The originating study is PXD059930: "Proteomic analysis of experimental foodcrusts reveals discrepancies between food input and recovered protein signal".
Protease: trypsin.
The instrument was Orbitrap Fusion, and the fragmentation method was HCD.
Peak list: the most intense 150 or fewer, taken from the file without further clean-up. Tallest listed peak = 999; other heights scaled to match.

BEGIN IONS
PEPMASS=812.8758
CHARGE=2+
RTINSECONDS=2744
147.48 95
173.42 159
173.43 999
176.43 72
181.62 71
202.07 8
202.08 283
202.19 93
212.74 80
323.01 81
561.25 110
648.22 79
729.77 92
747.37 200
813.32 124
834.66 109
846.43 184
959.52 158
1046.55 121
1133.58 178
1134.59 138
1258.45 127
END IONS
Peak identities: 747.37 y7+; 846.43 y8+ +V; 959.52 y9+ +I; 1046.55 y10+ +S; 1133.58 y11+ +S; 648.22 b6-H2O+; 1134.59 y11+ isotope
Top candidate: DDNFSSIVSAVEEGR (0.90)
Modified residues: none
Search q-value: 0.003
Specificity: one end was not made by the enzyme